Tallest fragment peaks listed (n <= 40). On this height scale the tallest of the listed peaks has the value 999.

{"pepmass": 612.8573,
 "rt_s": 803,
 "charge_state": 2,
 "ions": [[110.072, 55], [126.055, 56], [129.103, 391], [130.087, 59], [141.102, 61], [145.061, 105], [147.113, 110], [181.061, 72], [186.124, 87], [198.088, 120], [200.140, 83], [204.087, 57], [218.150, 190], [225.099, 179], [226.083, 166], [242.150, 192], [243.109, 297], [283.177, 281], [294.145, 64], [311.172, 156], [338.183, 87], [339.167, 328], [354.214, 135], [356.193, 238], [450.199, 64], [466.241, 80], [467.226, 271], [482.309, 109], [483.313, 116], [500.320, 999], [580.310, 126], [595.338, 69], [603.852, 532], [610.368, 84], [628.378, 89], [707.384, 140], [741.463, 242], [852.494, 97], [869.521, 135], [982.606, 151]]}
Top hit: QNLQLQPGKAK
Confidence: secure, 99%
Calculated monoisotopic mass: 1223.6986 Da
Error: +1.2 ppm
Matched intensity: 83%
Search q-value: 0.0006
Protein's organism: Mus musculus
Residues the ladder does not order: Q1-N2, P7-K9
Interpreted peaks: 129.103 -> y(1)-H2O, 130.087 -> y(1)-NH3, 147.113 -> y(1), 186.124 -> int(GK), 200.140 -> y(2)-H2O, 218.150 -> y(2), 225.099 -> b(2)-H2O, 226.083 -> b(2)-NH3, 242.150 -> y(5)-NH3(2+), 243.109 -> b(2), 283.177 -> int(PGK), 338.183 -> b(3)-H2O, 339.167 -> b(3)-NH3, 354.214 -> int(PGKA), 356.193 -> b(3), 466.241 -> b(4)-H2O, 467.226 -> b(4)-NH3, 500.320 -> y(5), 580.310 -> b(5)-NH3, 603.852 -> p-H2O(2+), 628.378 -> y(6), 707.384 -> b(6)-H2O, 741.463 -> y(7), 852.494 -> y(8)-NH3, 869.521 -> y(8), 982.606 -> y(9)

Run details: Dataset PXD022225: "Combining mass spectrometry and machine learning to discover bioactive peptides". Organism: Mus musculus. Prep note: protease digestion skipped. Fragmentation: HCD.